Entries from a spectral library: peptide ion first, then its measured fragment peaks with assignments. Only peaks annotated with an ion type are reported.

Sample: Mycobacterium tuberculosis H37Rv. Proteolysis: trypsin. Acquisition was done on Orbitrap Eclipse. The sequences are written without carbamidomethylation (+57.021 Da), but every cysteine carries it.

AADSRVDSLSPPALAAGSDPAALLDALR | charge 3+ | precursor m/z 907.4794
175.118 | 91 y1 / 240.133 | 95 PAA internal / 266.149 | 215 PPA internal / 359.239 | 117 y3 / 379.235 | 115 PPAL internal /
450.271 | 151 PPALA internal / 470.284 | 170 y9²⁺ / 587.348 | 89 y5 / 598.800 | 115 b12²⁺ / 634.319 | 215 b13²⁺ /
690.860 | 165 b14²⁺ / 700.435 | 93 y6 / 715.340 | 96 b7 / 717.376 | 95 b15-H2O²⁺ / 726.380 | 249 b15²⁺ /
761.901 | 126 b16²⁺ / 859.976 | 396 y18²⁺ / 915.461 | 187 b9 / 939.564 | 999 y9 / 984.476 | 456 b10-H2O /
1002.488 | 840 b10 / 1054.588 | 196 y10 / 1141.628 | 202 y11 / 1198.645 | 650 y12 / 1267.632 | 176 b13 /
1269.679 | 348 y13 / 1340.725 | 218 y14
ID confidence: almost certain

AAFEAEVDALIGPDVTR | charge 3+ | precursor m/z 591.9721
115.086 | 28 a2 / 120.081 | 154 imm F / 175.119 | 63 y1 / 249.123 | 24 FE-CO internal / 270.109 | 24 GPD internal /
276.167 | 29 y2 / 277.119 | 31 FE internal / 290.151 | 30 b3 / 294.162 | 181 y5²⁺ / 322.672 | 88 y6²⁺ /
348.156 | 55 AFE internal / 375.236 | 174 y3 / 379.214 | 23 y7²⁺ / 419.192 | 42 b4 / 472.216 | 40 b5-H2O /
490.260 | 111 y4 / 587.317 | 403 y5 / 619.275 | 75 b6 / 627.313 | 30 y6-NH3 / 644.338 | 999 y6 /
718.340 | 56 b7 / 757.422 | 409 y7 / 833.372 | 136 b8 / 870.501 | 35 y8 / 886.395 | 30 b9-H2O /
904.406 | 183 b9 / 941.540 | 24 y9 / 1017.491 | 41 b10 / 1056.573 | 52 y10
ID confidence: almost certain